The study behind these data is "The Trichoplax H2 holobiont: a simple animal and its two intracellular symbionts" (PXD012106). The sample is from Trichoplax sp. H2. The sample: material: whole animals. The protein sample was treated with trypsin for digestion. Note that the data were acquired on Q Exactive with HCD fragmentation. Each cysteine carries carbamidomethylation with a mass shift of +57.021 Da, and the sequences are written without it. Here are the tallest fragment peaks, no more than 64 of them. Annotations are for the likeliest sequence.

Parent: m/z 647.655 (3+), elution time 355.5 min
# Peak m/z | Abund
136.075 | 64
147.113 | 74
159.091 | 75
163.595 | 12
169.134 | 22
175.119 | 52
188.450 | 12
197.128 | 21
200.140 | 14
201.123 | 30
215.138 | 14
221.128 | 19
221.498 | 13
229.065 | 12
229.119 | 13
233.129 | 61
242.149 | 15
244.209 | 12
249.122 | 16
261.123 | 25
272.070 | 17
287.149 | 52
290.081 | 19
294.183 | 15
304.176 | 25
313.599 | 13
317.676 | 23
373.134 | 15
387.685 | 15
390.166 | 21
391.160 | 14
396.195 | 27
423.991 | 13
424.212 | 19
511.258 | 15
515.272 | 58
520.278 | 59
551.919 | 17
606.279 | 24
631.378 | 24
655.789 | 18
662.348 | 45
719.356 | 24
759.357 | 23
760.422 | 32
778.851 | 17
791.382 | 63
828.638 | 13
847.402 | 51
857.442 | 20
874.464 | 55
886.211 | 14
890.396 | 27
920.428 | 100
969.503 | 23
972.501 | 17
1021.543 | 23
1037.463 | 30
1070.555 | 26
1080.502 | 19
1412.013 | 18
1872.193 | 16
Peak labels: y1 = 147.113, b2-NH3 = 287.149, b2 = 304.176, internal NEE = 373.134, b6-NH3++ = 387.685, internal NFE = 391.160, b6++ = 396.195, b4 = 515.272, y5 = 631.378, b10++ = 655.789, b5 = 662.348, y6 = 760.422, b6 = 791.382, y7-NH3 = 857.442, y7 = 874.464, b7 = 920.428, y8 = 1021.543
Plausible peptides:
#1 FRPNFEEFNEENLKK (99%)
PTMs: none; Elemental formula: C88H129N23O27; Monoisotopic mass: 1939.9428 Da; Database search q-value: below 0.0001; Precursor neutral mass: 1939.943 Da; Order taken from the database: F1-R2, P3-N4, E11-K14